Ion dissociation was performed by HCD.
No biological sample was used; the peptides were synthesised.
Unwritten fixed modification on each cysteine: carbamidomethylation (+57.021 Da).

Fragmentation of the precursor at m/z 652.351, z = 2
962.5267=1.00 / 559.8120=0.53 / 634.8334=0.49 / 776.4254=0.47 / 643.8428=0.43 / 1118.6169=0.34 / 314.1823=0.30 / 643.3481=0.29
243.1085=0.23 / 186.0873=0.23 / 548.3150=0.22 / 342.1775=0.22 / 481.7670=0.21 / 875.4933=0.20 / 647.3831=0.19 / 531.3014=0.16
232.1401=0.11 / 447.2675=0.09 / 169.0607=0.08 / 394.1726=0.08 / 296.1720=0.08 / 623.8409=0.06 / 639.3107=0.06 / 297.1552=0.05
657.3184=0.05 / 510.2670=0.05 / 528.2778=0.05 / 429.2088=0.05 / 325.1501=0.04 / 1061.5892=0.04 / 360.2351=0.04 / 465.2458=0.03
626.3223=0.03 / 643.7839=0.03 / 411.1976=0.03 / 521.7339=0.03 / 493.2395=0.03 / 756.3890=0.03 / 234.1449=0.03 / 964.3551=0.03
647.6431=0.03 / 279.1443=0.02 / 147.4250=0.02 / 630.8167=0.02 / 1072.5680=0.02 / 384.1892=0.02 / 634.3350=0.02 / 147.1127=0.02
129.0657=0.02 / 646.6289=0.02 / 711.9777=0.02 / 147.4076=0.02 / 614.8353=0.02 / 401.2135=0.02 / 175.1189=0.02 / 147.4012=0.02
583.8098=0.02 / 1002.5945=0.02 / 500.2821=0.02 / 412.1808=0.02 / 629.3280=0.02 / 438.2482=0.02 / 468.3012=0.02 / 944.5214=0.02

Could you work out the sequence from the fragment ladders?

The precursor is at m/z 652.351, its charge is 2+, and its neutral mass is 1302.687 Da.

y series, read from the C-terminus, beginning at water plus a proton (19.018):
y1 175.1189: +156.1011 = R
y2 232.1401: +57.0212 = G
y3 360.2351: +128.0950 = K
y4 447.2675: +87.0324 = S
y5 548.3150: +101.0475 = T
y6 647.3831: +99.0681 = V
y7 776.4254: +129.0423 = E
y8 875.4933: +99.0679 = V
y9 962.5267: +87.0334 = S
y10 1061.5892: +99.0625 = V
y11 1118.6169: +57.0277 = G
How far from the last y ion to MH+? 185.08 = perhaps A + N, or G + Q (order unknown)

Take a proton (1.007) as the start and read the b series from the N-terminus:
b2 186.0873: +185.0800 = perhaps A + N, or G + Q (order unknown)
b3 243.1085: +57.0212 = G
b4 342.1775: +99.0690 = V
b5 429.2088: +87.0313 = S
b6 528.2778: +99.0690 = V
b7 657.3184: +129.0406 = E
b8 756.3890: +99.0706 = V
b ion 1072.5680: +316.1790 = a gap of unknown composition
What is left from the last b ion to MH+ less water: 213.12 = perhaps G + R, or N + V (order unknown)

Partial sequence: [gap 185.0800]GVSVEVTSKGR.

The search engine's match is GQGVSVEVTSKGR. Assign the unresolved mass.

185.0800 Da is GQ, whose residues add up to 185.080.
Whole peptide: calculated 1302.689 Da, measured 1302.687.

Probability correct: 99%
Labelled peaks:
169.0607,b2-NH3
175.1189,y1
186.0873,b2
232.1401,y2
243.1085,b3
314.1823,a4
325.1501,b4-NH3
342.1775,b4
360.2351,y3
401.2135,a5
411.1976,b5-H2O
412.1808,b5-NH3
429.2088,b5
438.2482,y8++
447.2675,y4
481.7670,y9++
500.2821,a6
510.2670,b6-H2O
528.2778,b6
531.3014,y10++
548.3150,y5
559.8120,y11++
614.8353,y12-H2O++
623.8409,y12++
629.3280,a7
639.3107,b7-H2O
643.3481,p-H2O++
643.8428,p-NH3++
647.3831,y6
657.3184,b7
756.3890,b8
776.4254,y7
875.4933,y8
944.5214,y9-H2O
962.5267,y9
1061.5892,y10
1072.5680,b11
1118.6169,y11